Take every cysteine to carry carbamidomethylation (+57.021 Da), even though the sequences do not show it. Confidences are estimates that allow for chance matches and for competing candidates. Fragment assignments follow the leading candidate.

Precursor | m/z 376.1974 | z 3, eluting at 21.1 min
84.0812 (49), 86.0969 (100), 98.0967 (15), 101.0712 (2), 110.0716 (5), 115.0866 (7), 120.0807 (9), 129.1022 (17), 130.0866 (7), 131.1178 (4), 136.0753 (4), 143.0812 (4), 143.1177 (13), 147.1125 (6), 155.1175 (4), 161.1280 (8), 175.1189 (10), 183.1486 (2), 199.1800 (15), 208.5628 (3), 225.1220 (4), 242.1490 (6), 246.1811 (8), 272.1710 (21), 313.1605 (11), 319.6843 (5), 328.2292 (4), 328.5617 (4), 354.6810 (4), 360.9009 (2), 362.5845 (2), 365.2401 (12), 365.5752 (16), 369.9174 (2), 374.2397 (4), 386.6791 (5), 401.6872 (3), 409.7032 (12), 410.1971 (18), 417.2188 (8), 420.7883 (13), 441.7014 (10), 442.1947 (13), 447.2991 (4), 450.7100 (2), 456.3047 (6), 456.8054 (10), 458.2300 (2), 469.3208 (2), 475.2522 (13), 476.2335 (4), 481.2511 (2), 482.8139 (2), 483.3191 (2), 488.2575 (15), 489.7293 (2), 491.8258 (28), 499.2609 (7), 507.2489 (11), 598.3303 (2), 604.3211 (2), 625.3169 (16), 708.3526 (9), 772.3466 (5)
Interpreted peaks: 175.1189 [y1+ +R] | 417.2188 [y3+ +NQ] | 488.2575 [y4+ +A] | 625.3169 [y5+ +H] | 313.1605 [y5++] | 772.3466 [y6+ +M[Oxidation]] | 386.6791 [y6++] | 450.7100 [y7++ +Q] | 507.2489 [y8++ +L] | 708.3526 [y6-CH4SO+] | 354.6810 [y6-CH4SO++] | 442.1947 [y7-NH3++] | 475.2522 [y8-CH4SO++] | 199.1800 [a2+] | 86.0969 [immonium L/I] | 101.0712 [immonium Q] | 110.0716 [immonium H]
Assignment: ILQM[Oxidation]HANQR
Confidence: confident, 99%
PTMs: oxidation on M4
Elemental formula: C46H79N17O14S
Theoretical neutral mass: 1125.5713 Da
Error: -0.8 ppm
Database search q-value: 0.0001
Measured neutral mass: 1125.570 Da
Order not shown by the fragments: N7-Q8

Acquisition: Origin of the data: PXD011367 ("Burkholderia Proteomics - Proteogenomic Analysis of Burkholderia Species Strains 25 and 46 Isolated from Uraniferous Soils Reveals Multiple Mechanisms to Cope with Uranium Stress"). Sample: Burkholderia sp. H5.7(2011). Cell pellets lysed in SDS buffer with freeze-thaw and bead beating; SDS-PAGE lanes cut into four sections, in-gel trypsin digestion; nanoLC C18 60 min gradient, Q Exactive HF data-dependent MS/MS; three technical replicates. Sample details: strain: SRS-46; genome: SAMN08567954; material: cells; treatment: untreated (no uranium); dose: 0 µM uranium; time: 1 day; medium: 4 M medium with 0.04% yeast extract. Enzyme: trypsin.